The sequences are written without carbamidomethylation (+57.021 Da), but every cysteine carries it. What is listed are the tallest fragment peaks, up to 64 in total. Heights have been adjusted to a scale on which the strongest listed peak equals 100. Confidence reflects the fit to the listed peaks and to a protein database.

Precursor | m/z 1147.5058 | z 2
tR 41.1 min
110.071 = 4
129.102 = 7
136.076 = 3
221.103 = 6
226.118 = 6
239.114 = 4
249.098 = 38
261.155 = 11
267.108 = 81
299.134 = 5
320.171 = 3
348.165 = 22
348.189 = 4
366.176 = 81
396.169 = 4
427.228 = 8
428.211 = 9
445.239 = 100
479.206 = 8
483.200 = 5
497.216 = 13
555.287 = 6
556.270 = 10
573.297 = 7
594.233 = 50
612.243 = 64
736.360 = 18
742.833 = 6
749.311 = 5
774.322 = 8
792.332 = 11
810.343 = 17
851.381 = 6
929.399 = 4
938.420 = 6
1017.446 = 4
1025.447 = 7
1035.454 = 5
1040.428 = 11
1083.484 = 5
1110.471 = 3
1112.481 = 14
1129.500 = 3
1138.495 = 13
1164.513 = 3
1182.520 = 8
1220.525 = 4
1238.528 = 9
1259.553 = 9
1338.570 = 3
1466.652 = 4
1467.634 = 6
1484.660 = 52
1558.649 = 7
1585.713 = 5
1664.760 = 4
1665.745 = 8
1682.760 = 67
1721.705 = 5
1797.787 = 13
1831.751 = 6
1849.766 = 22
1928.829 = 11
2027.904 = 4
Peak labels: 261.155: y2, 348.189: y3, 445.239: y4, 573.297: y5, 736.360: y6, 851.381: y7, 938.420: y8, 1025.447: y9, 1112.481: y10, 1259.553: y11, 1484.660: y13, 742.833: y13^2+, 1585.713: y14, 1682.760: y15, 1797.787: y16, 1928.829: y17, 2027.904: y18, 267.108: b2, 366.176: b3, 497.216: b4, 612.243: b5, 810.343: b7, 1035.454: b9, 1182.520: b10, 1558.649: b14, 1721.705: b15, 1849.766: b16, 129.102: y1-H2O, 427.228: y4-H2O, 428.211: y4-NH3, 555.287: y5-H2O, 556.270: y5-NH3, 1466.652: y13-H2O, 1467.634: y13-NH3, 1664.760: y15-H2O, 1665.745: y15-NH3, 249.098: b2-H2O, 348.165: b3-H2O, 479.206: b4-H2O, 594.233: b5-H2O, 792.332: b7-H2O, 1164.513: b10-H2O, 1338.570: b12-H2O, 1831.751: b16-H2O, 239.114: a2, 1138.495: prec-H2O^2+, 226.118: int(PQ), 299.134: int(PSN), 483.200: int(HVMD), 110.071: immonium H, 136.076: immonium Y
Possible identities: {"EHVMDPTPQFSSSDYQPSNK": "near certain"}
Order not shown by the fragments: E1-H2, P8-Q9, N19-K20

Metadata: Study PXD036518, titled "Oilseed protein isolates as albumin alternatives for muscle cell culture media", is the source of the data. Sample conditions: organism: Brassica napus; material: rapeseed protein isolate; extract: alkaline extraction, acid precipitation, soluble at pH 7.2, ultrafiltration 3 kDa. Proteins were digested with trypsin. Instrument and fragmentation method: Orbitrap Exploris 480, HCD.